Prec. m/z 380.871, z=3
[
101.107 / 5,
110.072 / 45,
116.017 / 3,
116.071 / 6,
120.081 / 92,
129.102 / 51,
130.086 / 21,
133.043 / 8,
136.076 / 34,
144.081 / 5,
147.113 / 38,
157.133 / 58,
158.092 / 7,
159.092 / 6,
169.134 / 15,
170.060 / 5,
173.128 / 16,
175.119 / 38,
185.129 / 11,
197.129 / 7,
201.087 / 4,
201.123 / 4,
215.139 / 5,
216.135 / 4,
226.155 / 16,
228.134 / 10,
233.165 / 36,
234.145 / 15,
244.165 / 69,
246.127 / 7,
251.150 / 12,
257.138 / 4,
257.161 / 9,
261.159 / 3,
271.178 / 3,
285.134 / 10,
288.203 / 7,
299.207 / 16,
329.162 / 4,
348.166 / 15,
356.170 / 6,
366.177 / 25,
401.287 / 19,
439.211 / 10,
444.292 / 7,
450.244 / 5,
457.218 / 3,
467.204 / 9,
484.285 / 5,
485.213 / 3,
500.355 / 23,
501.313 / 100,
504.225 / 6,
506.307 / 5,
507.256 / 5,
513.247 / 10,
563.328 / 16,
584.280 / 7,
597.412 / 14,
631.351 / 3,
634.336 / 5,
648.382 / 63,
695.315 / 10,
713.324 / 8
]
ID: KFMNLC(cam)LSK
Chance of being right: 0.90
Share of listed intensity explained: 23% | From protein: DNA-directed RNA polymerase subunit (NCU03986, Q7RXJ6) | Species: Neurospora crassa | Order not shown by the fragments: K1-L5, C6-L7
Fragment matches: {"y1": 147.113, "y2": 234.145, "y4": 507.256, "b5": 634.336, "y1-H2O": 129.102, "y1-NH3": 130.086, "y2-H2O": 216.135, "b4-NH3": 504.225, "a1": 101.107, "imm(F)": 120.081, "imm(C(cam))": 133.043}

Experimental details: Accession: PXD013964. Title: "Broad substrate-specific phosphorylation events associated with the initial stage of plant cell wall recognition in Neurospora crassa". The sample material stems from Neurospora crassa. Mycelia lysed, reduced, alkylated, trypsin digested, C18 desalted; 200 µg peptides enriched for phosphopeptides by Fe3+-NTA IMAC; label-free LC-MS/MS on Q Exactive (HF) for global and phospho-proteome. Sample conditions: strain: FGSC 2489; genotype: wild type; medium: Vogel's salts, pre-grown on 2% sucrose; treatment: glucomannodextrins; dose: 2 mM; time: 2 minute. Cleavage enzyme: trypsin.